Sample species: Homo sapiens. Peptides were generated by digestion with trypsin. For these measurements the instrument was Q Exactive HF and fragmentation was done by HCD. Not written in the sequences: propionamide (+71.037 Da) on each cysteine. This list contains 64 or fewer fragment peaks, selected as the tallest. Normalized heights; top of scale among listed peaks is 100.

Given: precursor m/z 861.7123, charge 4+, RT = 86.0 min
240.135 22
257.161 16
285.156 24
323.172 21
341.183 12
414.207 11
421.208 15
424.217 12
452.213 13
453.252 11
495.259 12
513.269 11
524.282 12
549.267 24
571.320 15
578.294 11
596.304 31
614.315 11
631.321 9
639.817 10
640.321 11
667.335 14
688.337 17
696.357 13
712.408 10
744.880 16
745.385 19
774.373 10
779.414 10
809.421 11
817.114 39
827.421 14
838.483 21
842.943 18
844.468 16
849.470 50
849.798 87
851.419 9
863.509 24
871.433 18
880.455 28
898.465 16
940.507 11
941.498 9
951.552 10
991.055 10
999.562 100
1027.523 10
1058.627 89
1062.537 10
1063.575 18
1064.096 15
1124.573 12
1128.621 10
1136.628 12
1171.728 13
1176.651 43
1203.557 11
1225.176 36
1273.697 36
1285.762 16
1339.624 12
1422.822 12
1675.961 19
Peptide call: AAAAPAATTATPPPEGAPPQPGVHNLPVPTLFGTVK
Conf.: very likely
Chemical formula: C157H247N41O46; Calculated mass: 3442.8249 Da; Mass error: -1.4 ppm; Intensity explained: 65%; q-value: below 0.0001; Measured neutral mass: 3442.820 Da
Annotation:
int(AAP)	240.135
a4	257.161
b4	285.156
int(PPQ)	323.172
int(PAAT)	341.183
int(PPPE)	421.208
int(PPEGA)	452.213
b6	453.252
int(PAATTA)	513.269
b7	524.282
int(PPPEGA)	549.267
b10-18	779.414
y24^3	817.114
y16^2	838.483
y25^3	849.470
y25^3+i	849.798
b11-18	880.455
b11	898.465
y28^3	940.507
y19-17^2	991.055
y19^2	999.562
y10	1058.627
y21^2	1063.575
y11	1171.728
y23^2	1176.651
y24^2	1225.176
y25^2	1273.697
y12	1285.762
y13	1422.822
y16	1675.961